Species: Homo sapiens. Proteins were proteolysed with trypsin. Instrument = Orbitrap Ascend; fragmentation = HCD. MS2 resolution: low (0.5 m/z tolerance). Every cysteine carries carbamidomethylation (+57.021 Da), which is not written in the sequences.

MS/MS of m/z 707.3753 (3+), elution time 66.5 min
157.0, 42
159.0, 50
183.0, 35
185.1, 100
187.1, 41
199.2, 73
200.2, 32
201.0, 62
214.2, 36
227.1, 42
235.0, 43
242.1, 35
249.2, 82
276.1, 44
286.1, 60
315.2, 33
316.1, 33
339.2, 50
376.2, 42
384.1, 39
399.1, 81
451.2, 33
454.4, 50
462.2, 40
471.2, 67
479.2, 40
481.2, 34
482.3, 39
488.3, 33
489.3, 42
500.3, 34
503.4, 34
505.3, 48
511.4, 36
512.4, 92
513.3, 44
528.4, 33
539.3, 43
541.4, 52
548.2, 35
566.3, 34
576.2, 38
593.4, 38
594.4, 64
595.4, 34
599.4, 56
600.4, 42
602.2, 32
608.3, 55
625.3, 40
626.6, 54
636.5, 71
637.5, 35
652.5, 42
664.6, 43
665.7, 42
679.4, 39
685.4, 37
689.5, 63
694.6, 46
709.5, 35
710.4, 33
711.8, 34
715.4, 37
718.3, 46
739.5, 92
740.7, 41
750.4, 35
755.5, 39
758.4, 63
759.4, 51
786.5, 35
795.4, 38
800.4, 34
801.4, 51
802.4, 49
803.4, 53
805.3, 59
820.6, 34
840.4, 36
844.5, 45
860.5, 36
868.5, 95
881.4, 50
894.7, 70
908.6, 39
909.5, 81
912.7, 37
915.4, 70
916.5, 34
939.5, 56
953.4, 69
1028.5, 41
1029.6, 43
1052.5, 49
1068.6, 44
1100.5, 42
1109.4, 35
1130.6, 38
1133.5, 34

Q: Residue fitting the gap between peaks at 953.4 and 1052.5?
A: The spacing of 99.1 matches valine (V), whose residue mass is 99.1.

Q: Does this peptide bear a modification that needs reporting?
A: The answer is yes: a heavy SILAC label on R18.

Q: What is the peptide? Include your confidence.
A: WFHPNITGVEAENLLLTR[Label:13C(6)15N(4)]
Reliability: 99%

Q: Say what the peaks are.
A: 185.1 y1; 868.5 y7; 512.4 y4; 739.5 y6; 399.1 y3; 953.4 b8; 471.2 b3; 286.1 y2; 939.5 y8; 159.0 W immonium; 1052.5 b9; 1068.6 y9; 625.3 y5; 795.4 b6

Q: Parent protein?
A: Tyrosine-protein phosphatase non-receptor type 11 (PTPN11, Q06124), residues 6 to 23.

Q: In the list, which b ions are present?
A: b3, b6, b8 and b9.

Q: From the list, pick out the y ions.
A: y1, y2, y3, y4, y5, y6, y7, y8 and y9.